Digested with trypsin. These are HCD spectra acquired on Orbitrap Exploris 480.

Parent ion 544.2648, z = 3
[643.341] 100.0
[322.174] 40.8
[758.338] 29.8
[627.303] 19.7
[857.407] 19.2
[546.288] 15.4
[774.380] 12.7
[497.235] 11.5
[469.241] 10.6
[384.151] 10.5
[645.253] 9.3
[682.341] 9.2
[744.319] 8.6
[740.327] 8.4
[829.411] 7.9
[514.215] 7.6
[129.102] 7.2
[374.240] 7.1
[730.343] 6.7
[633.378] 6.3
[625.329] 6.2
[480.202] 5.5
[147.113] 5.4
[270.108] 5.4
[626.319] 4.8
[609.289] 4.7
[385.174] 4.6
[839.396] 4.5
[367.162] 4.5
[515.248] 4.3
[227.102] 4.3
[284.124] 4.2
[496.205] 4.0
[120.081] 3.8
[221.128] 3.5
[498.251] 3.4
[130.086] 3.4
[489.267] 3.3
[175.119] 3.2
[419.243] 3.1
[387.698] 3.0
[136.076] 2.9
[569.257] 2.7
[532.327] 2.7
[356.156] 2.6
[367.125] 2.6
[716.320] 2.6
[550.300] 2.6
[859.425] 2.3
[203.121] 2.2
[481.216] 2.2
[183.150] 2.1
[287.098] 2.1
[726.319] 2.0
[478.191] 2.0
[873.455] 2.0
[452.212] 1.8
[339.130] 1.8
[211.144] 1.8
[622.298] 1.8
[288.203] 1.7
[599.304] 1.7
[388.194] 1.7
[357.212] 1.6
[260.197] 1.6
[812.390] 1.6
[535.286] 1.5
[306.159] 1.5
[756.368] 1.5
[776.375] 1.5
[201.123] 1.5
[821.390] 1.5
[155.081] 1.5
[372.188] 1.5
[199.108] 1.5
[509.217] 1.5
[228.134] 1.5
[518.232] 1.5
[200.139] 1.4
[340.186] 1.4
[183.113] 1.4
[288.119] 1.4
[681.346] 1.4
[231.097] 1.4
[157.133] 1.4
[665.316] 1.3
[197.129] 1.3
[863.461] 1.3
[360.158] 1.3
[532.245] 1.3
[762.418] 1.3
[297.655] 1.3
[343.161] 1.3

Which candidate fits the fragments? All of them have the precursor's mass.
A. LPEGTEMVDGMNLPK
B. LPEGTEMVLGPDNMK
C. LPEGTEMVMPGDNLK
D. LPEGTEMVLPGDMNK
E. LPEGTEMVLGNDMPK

Choice C (LPEGTEMVMPGDNLK).

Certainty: 99%
Matched peaks: 643.341 -> y6 | 322.174 -> y6^2+ | 758.338 -> b7 | 627.303 -> b6 | 857.407 -> b8 | 546.288 -> y5 | 774.380 -> y7 | 497.235 -> PGDNL internal | 384.151 -> PGDN internal | 645.253 -> PEGTEM internal | 740.327 -> b7-18 | 829.411 -> a8 | 514.215 -> PEGTE internal | 129.102 -> y1-18 | 374.240 -> y3 | 730.343 -> a7 | 625.329 -> y6-18 | 147.113 -> y1 | 270.108 -> PGD internal | 626.319 -> y6-17 | 609.289 -> b6-18 | 385.174 -> PEGT internal | 839.396 -> b8-18 | 284.124 -> PEG internal | 498.251 -> b5 | 130.086 -> y1-17 | 489.267 -> y4 | 387.698 -> y7^2+ | 183.150 -> a2 | 287.098 -> GDN internal | 873.455 -> y8 | 211.144 -> b2 | 599.304 -> a6 | 357.212 -> y3-17 | 260.197 -> y2 | 756.368 -> y7-18 | 155.081 -> PG internal | 228.134 -> NL internal | 200.139 -> NL-28 internal | 340.186 -> b3 | 288.119 -> EGT internal | 231.097 -> TE internal | 360.158 -> EMV internal | 343.161 -> DNL internal
Apparently also in the isolation window: EPHYLQTETILMR/3 at m/z 544.28, with 175.119 -> y1 | 227.102 -> b2 | 306.159 -> y2 | 419.243 -> y3 | 532.327 -> y4 | 633.378 -> y5 | 762.418 -> y6 | 863.461 -> y7